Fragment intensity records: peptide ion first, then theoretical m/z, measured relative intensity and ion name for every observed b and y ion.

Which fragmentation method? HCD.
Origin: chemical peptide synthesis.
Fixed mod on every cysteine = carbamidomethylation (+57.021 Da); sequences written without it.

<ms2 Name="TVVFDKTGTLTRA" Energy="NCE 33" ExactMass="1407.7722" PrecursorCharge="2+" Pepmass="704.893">
<mz>201.1234 719.4046 604.8353 1109.5950 962.5266 300.1918 555.3011 618.3569 847.4996 1208.6633 424.2534 481.7669 654.3695 460.2878 561.3355 791.4298 347.2037 660.3695 562.2871 246.1561 447.2602</mz>
<rel_int>100 65 60 58 46 39 39 38 37 33 13 9 8 5 5 5 4 4 3 2 2</rel_int>
<ion>"b2" "y7" "y11^2+" "y10" "y9" "b3" "y10^2+" "y6" "y8" "y11" "y8^2+" "y9^2+" "y12^2+" "y4" "y5" "b7" "y3" "b12^2+" "b5" "y2" "b4"</ion>
</ms2>

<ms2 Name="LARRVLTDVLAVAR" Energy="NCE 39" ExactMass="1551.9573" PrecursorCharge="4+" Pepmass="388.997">
<mz>463.2825 416.2616 175.1190 345.2245 246.1561 512.8167 405.7690 249.1690 529.3456 185.1284</mz>
<rel_int>100 24 13 12 9 4 3 2 2 1</rel_int>
<ion>"b8^2+" "y4" "y1" "y3" "y2" "b9^2+" "b7^2+" "b4^2+" "y5" "b2"</ion>
</ms2>

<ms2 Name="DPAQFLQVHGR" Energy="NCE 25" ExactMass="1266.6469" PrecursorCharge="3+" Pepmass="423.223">
<mz>528.2909 428.7430 369.1993 468.2677 596.3263 355.2088 213.0870 284.1241 492.7723 232.1404 709.4104 856.4788 412.1827 175.1190 298.6668 559.2511 185.1033 672.3351 576.8173 234.6375 800.3937</mz>
<rel_int>100 80 65 56 53 51 49 34 34 30 29 29 16 15 14 14 9 9 8 4 3</rel_int>
<ion>"y9^2+" "y7^2+" "y3" "y4" "y5" "y6^2+" "b2" "b3" "y8^2+" "y2" "y6" "y7" "b4" "y1" "y5^2+" "b5" "y3^2+" "b6" "y10^2+" "y4^2+" "b7"</ion>
</ms2>

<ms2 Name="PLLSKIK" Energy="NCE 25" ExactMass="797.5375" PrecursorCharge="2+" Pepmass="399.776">
<mz>588.4079 701.4920 211.1441 475.3239 147.1128 324.2282 539.3552 652.4392 260.1969 351.2496 388.2918 411.2602 326.7232</mz>
<rel_int>100 45 42 22 9 7 7 6 5 3 3 3 1</rel_int>
<ion>"y5" "y6" "b2" "y4" "y1" "b3" "b5" "b6" "y2" "y6^2+" "y3" "b4" "b6^2+"</ion>
</ms2>

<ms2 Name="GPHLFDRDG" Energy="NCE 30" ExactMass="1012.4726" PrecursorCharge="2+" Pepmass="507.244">
<mz>430.2065 722.3468 609.2627 292.1404 859.4057 478.7329 347.1674 405.2245 462.1943 155.0815 412.2141 469.7276 552.2929 667.3198 191.0663</mz>
<rel_int>100 67 64 38 29 14 11 11 9 8 3 3 2 2 1</rel_int>
<ion>"y7^2+" "y6" "y5" "b3" "y7" "y8^2+" "y3" "b4" "y4" "b2" "b7^2+" "b8^2+" "b5" "b6" "y2"</ion>
</ms2>

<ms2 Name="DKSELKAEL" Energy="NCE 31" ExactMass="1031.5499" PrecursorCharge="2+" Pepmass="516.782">
<mz>451.2349 573.2878 386.7136 772.4199 132.1019 244.1292 701.3828 901.4625 573.3607 261.1445 332.1816</mz>
<rel_int>100 47 46 43 41 41 38 25 24 18 14</rel_int>
<ion>"b8^2+" "b5" "b7^2+" "b7" "y1" "b2" "b6" "b8" "y5" "y2" "y3"</ion>
</ms2>

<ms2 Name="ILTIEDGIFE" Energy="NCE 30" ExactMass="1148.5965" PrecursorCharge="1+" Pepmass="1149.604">
<mz>328.2231 742.3981 227.1754 295.1288 570.3497 685.3767 855.4822 441.3072 709.3039 148.0604</mz>
<rel_int>100 64 51 39 16 13 11 8 7 3</rel_int>
<ion>"b3" "b7" "b2" "y2" "b5" "b6" "b8" "b4" "y6" "y1"</ion>
</ms2>

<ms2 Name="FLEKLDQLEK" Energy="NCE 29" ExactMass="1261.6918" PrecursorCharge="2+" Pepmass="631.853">
<mz>1002.5466 745.4091 261.1598 873.5040 558.3190 501.7769 147.1128 746.4083 874.4669 517.2980 276.1554 631.3813 987.5510 1116.5935 390.2024 437.2556 389.2395 518.2973 1115.6306 437.7371 494.2791</mz>
<rel_int>100 59 56 56 49 33 31 26 25 22 21 19 18 17 14 13 8 8 7 4 2</rel_int>
<ion>"y8" "y6" "b2" "y7" "y9^2+" "y8^2+" "y1" "b6" "b7" "y4" "y2" "b5" "b8" "b9" "b3" "y7^2+" "y3" "b4" "y9" "b7^2+" "b8^2+"</ion>
</ms2>

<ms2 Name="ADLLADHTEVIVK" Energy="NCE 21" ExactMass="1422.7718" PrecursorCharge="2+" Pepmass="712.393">
<mz>619.3611 300.1554 1011.5469 246.1812 562.8192 147.1128 940.5098 1178.6052 413.2395 825.4828 1277.6736 1065.5211 484.2766 506.2771 359.2653 589.8062 688.4240 458.3337 599.3035 966.4527 736.3624 533.2642 676.8746 1124.6310 587.3763 639.3405 470.7585 187.0713 483.7300</mz>
<rel_int>100 33 32 25 25 24 23 22 19 16 16 14 12 11 10 9 9 8 7 7 6 5 5 5 4 4 2 1 1</rel_int>
<ion>"y11^2+" "b3" "y9" "y2" "y10^2+" "y1" "y8" "b11" "b4" "y7" "b12" "b10" "b5" "y9^2+" "y3" "b11^2+" "y6" "y4" "b6" "b9" "b7" "b10^2+" "y12^2+" "y10" "y5" "b12^2+" "y8^2+" "b2" "b9^2+"</ion>
</ms2>

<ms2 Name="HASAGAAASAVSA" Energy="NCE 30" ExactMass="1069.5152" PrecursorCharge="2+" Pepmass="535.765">
<mz>177.0870 795.3744 894.4428 398.1908 724.3373 362.6723 566.2681 637.3052 491.2411 276.1554 319.1562 447.7250 495.2310 209.1033 367.1725</mz>
<rel_int>100 83 43 24 24 23 22 22 16 13 12 11 11 10 4</rel_int>
<ion>"y2" "b10" "b11" "b10^2+" "b9" "b9^2+" "b7" "b8" "b12^2+" "y3" "b8^2+" "b11^2+" "b6" "b2" "b4"</ion>
</ms2>

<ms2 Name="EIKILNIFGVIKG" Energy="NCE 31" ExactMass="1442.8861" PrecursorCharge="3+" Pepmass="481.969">
<mz>473.3082 620.3766 204.1343 317.2183 711.4399 310.6920 824.5240 416.2867 484.3130 597.3970 733.4607 601.3870</mz>
<rel_int>100 61 53 32 32 15 10 9 5 5 5 4</rel_int>
<ion>"y5" "y6" "y2" "y3" "b6" "y6^2+" "b7" "y4" "b4" "b5" "y7" "y11^2+"</ion>
</ms2>